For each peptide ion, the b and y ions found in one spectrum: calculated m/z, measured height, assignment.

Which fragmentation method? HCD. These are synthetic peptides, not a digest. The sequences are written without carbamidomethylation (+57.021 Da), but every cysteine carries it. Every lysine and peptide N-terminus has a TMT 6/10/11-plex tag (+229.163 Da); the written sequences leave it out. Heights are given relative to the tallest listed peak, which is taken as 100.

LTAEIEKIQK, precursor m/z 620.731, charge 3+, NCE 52
343.254 72 b1
376.276 50 y1
444.302 60 b2
504.334 40 y2
515.339 43 b3
617.418 26 y3
644.382 100 b4
757.466 21 b5
886.508 21 b6

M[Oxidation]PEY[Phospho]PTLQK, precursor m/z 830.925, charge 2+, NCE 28
376.276 22 y1
377.206 100 b1
504.334 13 y2
603.301 6 b3
617.418 4 y3
642.826 15 y8(2+)
718.466 1 y4
815.519 24 y5
846.331 12 b4
1058.548 6 y6
1157.515 2 b7
1284.644 43 y8

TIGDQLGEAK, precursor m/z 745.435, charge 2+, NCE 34
331.218 47 b1
376.276 32 y1
444.302 31 b2
447.313 45 y2
501.323 10 b3
576.355 11 y3
616.350 100 b4
633.377 53 y4
744.409 37 b5
746.461 27 y5
857.493 45 b6
874.520 64 y6
914.514 10 b7
989.547 12 y7
1043.557 30 b8
1046.568 45 y8
1114.594 15 b9
1159.652 30 y9

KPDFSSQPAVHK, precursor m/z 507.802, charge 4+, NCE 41
257.171 63 y2(2+)
294.218 10 b1(2+)
306.705 9 y3(2+)
342.224 2 y4(2+)
376.276 100 y1
390.750 9 y5(2+)
400.258 97 b3(2+)
473.792 25 b4(2+)
513.335 95 y2
517.308 41 b5(2+)
560.824 55 b6(2+)
587.428 14 b1
612.403 25 y3
615.346 6 y9(2+)
624.853 89 b7(2+)
673.379 6 b8(2+)
683.440 10 y4
708.898 11 b9(2+)
780.493 17 y5
799.508 4 b3
946.576 2 b4
1033.608 2 b5
1120.640 3 b6
1248.699 4 b7

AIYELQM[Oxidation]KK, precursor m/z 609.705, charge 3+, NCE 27
301.207 87 b1
367.270 25 y2(2+)
376.276 47 y1
414.291 75 b2
440.788 4 y3(2+)
504.817 4 y4(2+)
561.359 12 y5(2+)
577.355 38 b3
625.881 5 y6(2+)
706.397 100 b4
707.412 42 y7(2+)
726.420 12 b8(2+)
733.534 13 y2
763.954 11 y8(2+)
819.481 53 b5
880.569 3 y3
947.540 32 b6
1250.754 4 y6